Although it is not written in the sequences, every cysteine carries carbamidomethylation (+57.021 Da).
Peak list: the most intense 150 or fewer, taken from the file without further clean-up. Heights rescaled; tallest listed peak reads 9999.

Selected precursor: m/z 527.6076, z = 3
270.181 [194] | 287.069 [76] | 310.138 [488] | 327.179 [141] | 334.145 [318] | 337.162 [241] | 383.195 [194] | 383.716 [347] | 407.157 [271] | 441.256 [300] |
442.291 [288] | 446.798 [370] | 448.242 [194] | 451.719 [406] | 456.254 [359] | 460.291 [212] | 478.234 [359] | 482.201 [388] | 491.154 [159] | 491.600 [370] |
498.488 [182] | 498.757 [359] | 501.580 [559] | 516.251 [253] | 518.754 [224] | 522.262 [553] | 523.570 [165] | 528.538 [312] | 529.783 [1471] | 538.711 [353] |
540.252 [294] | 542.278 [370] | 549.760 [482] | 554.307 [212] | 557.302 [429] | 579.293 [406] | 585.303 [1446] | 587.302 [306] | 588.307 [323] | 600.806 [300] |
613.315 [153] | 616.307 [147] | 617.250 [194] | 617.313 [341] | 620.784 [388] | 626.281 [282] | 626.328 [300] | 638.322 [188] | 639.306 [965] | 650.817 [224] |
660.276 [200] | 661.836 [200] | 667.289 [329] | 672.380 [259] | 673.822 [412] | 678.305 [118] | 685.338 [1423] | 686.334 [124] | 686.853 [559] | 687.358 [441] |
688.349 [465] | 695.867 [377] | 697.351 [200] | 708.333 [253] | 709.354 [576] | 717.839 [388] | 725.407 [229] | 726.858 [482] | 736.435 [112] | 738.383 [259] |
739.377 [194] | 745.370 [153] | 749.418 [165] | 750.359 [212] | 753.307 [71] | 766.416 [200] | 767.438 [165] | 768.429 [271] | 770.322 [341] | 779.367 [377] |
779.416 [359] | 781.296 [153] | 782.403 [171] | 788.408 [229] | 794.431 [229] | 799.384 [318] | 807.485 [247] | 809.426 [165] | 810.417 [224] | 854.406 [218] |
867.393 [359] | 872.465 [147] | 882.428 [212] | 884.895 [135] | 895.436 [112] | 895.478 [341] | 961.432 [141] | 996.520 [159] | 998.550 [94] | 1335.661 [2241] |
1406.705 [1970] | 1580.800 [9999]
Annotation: y12-H2O at 1335.66; y13-H2O at 1406.71; b5 at 585.30; b13-NH3^2 at 709.35; b12-NH3^2 at 673.82; b8^2 at 451.72; b13^2 at 717.84; b4 at 456.25; b9-H2O^2 at 478.23; y9^2 at 498.76; y7^2 at 383.72; y8 at 895.48; b11^2 at 600.81; y7 at 766.42; y8^2 at 448.24; y9 at 996.52
Proposed peptide: RADLETESARAYAK
Est. probability: 99%
Formula: C66H109N21O24; Theoretical neutral mass: 1579.7954 Da; Precursor error: +3.5 ppm; Explained intensity: 22%; Bond coverage: 7 of 13; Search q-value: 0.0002; From protein: DUF2059 domain-containing protein (BruAb1_1016, Q57DB8); Species: Brucella abortus

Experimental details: The specimen is from Brucella abortus. The sample: material: cell lysate; extract: Strep-tag affinity pull-down of MpcA (MagStrep XT beads). Proteins were proteolysed with trypsin. Mass spectrometer used: timsTOF Pro.